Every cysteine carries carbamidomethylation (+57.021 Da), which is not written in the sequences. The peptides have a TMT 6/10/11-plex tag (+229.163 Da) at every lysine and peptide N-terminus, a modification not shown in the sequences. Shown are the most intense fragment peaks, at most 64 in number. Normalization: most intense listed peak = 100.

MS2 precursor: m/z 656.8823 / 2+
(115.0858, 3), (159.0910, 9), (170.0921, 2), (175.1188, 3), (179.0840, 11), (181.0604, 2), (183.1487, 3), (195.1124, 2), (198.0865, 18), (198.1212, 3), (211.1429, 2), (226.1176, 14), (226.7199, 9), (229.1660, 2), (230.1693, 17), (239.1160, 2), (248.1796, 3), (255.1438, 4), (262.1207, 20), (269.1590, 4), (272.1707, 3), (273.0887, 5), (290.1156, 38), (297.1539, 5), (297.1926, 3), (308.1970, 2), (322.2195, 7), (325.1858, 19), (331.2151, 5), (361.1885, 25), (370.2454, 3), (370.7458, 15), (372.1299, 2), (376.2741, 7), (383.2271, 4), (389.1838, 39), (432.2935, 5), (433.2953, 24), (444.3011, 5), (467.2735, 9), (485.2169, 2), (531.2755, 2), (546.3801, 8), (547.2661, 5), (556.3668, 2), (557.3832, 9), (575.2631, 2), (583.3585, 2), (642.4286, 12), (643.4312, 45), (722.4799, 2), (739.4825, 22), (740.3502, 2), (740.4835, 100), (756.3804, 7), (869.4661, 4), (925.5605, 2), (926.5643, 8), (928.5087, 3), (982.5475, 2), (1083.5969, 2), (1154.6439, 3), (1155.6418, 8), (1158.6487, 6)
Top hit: TILPCNLPR [90%]
PTMs: only the fixed ones | Precursor mass error: -2.7 ppm | Cleavages seen: 6 of 8 | Precursor neutral mass: 1311.750 Da
Matched peaks: 175.12: y1, 272.17: y2, 756.38: y6, 869.47: y7, 982.55: y8, 331.22: b1, 444.30: b2, 557.38: b3, 928.51: b6, 255.14: y2-17, 230.17: tag ion

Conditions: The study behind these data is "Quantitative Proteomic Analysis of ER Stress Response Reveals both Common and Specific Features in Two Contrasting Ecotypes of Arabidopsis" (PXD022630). Material from Arabidopsis thaliana was analysed. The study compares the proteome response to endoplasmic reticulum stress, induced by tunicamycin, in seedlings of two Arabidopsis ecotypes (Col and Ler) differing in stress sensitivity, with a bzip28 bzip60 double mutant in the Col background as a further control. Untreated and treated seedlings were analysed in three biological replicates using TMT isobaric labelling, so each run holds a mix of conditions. Experimental condition: material: whole seedlings. Enzymatic digestion was performed using trypsin. For these measurements the instrument was Q Exactive and fragmentation was done by HCD.